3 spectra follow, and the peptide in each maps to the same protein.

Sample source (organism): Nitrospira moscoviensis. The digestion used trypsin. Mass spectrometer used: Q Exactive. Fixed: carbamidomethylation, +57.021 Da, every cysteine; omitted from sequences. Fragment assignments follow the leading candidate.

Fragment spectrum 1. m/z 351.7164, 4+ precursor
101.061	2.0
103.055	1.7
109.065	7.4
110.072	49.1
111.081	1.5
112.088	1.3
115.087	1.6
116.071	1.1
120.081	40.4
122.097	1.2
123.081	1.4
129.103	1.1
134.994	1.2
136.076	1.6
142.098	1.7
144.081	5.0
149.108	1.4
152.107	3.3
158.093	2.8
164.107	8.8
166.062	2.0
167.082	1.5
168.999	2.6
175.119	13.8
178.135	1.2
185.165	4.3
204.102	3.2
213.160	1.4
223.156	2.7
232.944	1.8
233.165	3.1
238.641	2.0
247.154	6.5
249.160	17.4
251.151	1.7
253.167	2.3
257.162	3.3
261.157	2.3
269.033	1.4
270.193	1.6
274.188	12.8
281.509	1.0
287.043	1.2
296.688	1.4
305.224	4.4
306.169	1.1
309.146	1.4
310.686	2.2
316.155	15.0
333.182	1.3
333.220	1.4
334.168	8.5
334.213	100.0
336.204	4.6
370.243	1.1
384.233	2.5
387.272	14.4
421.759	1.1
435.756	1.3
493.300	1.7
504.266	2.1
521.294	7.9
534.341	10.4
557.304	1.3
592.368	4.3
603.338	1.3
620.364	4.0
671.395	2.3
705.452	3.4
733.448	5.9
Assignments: 175.119 -> y1 +R, 274.188 -> y2 +V, 387.272 -> y3 +L, 534.341 -> y4 +F, 671.395 -> y5 +H, 336.204 -> y5(2+), 270.193 -> b2 +IR, 384.233 -> b3 +N, 521.294 -> b4 +H, 620.364 -> b5 +V, 310.686 -> b5(2+), 733.448 -> b6 +I, 435.756 -> b7(2+) +H, 158.093 -> y1-NH3, 257.162 -> y2-NH3, 370.243 -> y3-NH3, 253.167 -> b2-NH3, 504.266 -> b4-NH3, 603.338 -> b5-NH3, 493.300 -> a4, 592.368 -> a5, 705.452 -> a6, 185.165 -> int(VI-CO), 213.160 -> int(VI), 223.156 -> int(IH-CO), 251.151 -> int(IH), 110.072 -> imm(H), 112.088 -> imm(R-NH3), 120.081 -> imm(F)
Leading candidate: IRNHVIHFLVR
Est. probability: 0.99

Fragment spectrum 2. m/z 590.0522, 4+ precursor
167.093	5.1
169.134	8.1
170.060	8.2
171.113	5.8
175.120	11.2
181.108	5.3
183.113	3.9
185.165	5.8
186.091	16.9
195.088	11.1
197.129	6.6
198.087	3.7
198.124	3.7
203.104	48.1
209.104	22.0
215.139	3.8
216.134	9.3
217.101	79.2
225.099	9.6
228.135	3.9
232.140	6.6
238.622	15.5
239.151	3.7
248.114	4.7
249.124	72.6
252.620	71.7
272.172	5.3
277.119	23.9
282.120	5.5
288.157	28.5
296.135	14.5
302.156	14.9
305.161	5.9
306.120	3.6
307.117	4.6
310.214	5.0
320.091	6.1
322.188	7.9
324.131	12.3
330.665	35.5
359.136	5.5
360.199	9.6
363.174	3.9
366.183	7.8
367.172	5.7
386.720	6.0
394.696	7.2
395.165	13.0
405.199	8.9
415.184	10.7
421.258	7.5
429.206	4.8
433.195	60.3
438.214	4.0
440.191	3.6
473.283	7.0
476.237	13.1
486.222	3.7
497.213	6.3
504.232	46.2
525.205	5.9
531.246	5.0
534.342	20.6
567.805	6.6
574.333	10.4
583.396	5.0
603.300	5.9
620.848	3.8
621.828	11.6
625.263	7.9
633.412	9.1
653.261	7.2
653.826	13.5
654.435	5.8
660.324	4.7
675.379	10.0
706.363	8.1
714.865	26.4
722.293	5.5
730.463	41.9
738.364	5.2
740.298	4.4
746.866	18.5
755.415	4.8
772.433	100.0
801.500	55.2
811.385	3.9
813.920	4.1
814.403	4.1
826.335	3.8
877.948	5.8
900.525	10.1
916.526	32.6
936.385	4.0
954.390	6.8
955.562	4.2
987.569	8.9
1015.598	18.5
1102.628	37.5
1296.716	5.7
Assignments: 322.188 -> y2 +RF, 421.258 -> y3 +V, 534.342 -> y4 +L, 633.412 -> y5 +V, 730.463 -> y6 +P, 801.500 -> y7 +A, 916.526 -> y8 +D, 1015.598 -> y9 +V, 1102.628 -> y10 +S, 1296.716 -> y12 +GH, 813.920 -> y16(2+), 877.948 -> y18(2+) +GA, 209.104 -> b2 +HA, 296.135 -> b3 +S, 433.195 -> b4 +H, 217.101 -> b4(2+), 504.232 -> b5 +A, 252.620 -> b5(2+), 603.300 -> b6 +V, 302.156 -> b6(2+), 660.324 -> b7 +G, 330.665 -> b7(2+), 366.183 -> b8(2+) +A, 394.696 -> b9(2+) +G, 438.214 -> b10(2+) +S, 531.246 -> b12(2+) +AD, 305.161 -> y2-NH3, 415.184 -> b4-H2O, 486.222 -> b5-H2O, 429.206 -> b10-H2O(2+), 181.108 -> a2, 405.199 -> a4, 476.237 -> a5, 167.093 -> int(GH-CO), 169.134 -> int(PV-CO), 171.113 -> int(AV), 195.088 -> int(GH), 197.129 -> int(PV), 225.099 -> int(SH), 228.135 -> int(AVG), 282.120 -> int(GHS), 310.214 -> int(PVL), 367.172 -> int(ASHA)
Leading candidate: HASHAVGAGSADGHSVDAPVLVRF
Est. probability: 0.99
Probable co-eluting peptide: FEWGDM[Oxidation]SKPTTLQGR, charge 3, m/z 590.28; its peaks: 175.120 -> y1, 232.140 -> y2, 277.119 -> b2, 360.199 -> y3, 473.283 -> y4, 574.333 -> y5, 675.379 -> y6, 772.433 -> y7, 900.525 -> y8

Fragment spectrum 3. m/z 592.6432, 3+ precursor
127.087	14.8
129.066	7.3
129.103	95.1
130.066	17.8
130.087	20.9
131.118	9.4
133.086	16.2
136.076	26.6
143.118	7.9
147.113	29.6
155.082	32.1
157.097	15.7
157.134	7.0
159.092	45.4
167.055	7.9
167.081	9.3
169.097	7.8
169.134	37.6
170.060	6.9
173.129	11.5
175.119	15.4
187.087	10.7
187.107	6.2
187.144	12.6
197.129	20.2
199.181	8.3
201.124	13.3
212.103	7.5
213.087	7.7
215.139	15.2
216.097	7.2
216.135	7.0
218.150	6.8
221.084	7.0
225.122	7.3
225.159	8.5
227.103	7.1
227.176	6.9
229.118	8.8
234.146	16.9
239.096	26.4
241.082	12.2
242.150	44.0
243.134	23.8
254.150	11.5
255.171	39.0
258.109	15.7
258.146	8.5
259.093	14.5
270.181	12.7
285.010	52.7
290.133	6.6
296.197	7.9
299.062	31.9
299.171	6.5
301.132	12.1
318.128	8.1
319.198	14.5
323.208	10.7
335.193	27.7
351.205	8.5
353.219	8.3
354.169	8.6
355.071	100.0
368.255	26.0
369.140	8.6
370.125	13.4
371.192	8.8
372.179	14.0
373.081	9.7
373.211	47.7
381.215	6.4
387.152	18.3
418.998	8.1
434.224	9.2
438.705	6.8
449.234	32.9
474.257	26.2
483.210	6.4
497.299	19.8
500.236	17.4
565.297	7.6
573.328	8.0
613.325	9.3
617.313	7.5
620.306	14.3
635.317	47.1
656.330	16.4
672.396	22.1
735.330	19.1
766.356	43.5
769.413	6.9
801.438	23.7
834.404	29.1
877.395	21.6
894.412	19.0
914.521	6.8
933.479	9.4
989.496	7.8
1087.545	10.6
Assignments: 147.113 -> y1 +K, 234.146 -> y2 +S, 335.193 -> y3 +T, 449.234 -> y4 +N, 225.122 -> y4(2+), 635.317 -> y5 +W, 766.356 -> y6 +M, 894.412 -> y7 +Q, 157.097 -> b2 +GV, 270.181 -> b3 +I, 656.330 -> b6 +QEE, 769.413 -> b7 +L, 130.087 -> y1-NH3, 216.135 -> y2-H2O, 159.092 -> y3-H2O(2+), 617.313 -> y5-H2O, 877.395 -> y7-NH3, 438.705 -> y7-H2O(2+), 989.496 -> y8-H2O, 381.215 -> b4-NH3, 129.103 -> a2, 354.169 -> int(EEL-H2O), 369.140 -> int(QEE-H2O), 371.192 -> int(IQE), 372.179 -> int(EEL), 387.152 -> int(QEE), 500.236 -> int(IQEE)
Leading candidate: GVIQEELIQMWNTSK
Est. probability: 0.90

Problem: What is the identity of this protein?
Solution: ABC transporter, ATP-binding protein NrtD (NITMOv2_1273, A0A0K2G9Q5).

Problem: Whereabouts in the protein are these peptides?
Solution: GVIQEELIQMWNTSK (175-189), IRNHVIHFLVR (246-256), HASHAVGAGSADGHSVDAPVLVRF (257-280).

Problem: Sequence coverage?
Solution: Residue count: 50 covered of 280 total (18%).